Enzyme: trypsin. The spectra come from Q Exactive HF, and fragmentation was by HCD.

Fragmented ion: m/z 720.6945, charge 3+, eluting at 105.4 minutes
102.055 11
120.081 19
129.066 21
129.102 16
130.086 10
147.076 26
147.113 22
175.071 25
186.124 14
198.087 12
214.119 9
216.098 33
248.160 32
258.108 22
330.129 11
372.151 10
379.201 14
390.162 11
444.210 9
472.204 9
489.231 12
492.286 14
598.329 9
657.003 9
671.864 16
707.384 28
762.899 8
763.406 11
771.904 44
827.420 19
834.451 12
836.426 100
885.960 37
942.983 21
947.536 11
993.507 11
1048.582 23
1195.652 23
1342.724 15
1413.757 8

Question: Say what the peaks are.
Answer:
- y1 +K, 147.113
- y2 +T, 248.160
- y3 +M, 379.201
- y4 +I, 492.286
- y7 +ARD, 834.451
- y8 +L, 947.536
- y9 +T, 1048.582
- y10 +F, 1195.652
- y10++, 598.329
- y11 +F, 1342.724
- y11++, 671.864
- y12 +A, 1413.757
- y12++, 707.384
- y13++ +E, 771.904
- y14++ +E, 836.426
- y15++ +V, 885.960
- y16++ +N, 942.983
- y17++ +T, 993.507
- b2 +SS, 175.071
- b4 +TN, 390.162
- b5 +V, 489.231
- y1-H2O, 129.102
- y1-NH3, 130.086
- y13-H2O++, 762.899
- y14-H2O++, 827.420
- b3-H2O, 258.108
- b4-H2O, 372.151
- b5-NH3, 472.204
- a2, 147.076
- internal-NV-CO, 186.124
- internal-TN-H2O, 198.087
- internal-NV, 214.119
- internal-TN, 216.098
- internal-EEA, 330.129
- internal-TNVE, 444.210
- Imm-E, 102.055
- Imm-F, 120.081
- y13-H2O++ iso1, 763.406

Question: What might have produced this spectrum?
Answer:
1. SSTNVEEAFFTLARDIMTK, 0.99

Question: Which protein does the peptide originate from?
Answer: Ras-related protein Rab-8B (Rab8b, P61028), residues 154 to 172.

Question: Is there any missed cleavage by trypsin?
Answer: The enzyme failed to cut after R14, giving a count of 1.

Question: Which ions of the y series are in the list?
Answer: y1, y2, y3, y4, y7, y8, y9, y10, y11, y12, y13, y14, y15, y16 and y17.

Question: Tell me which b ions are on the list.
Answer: b2, b4 and b5.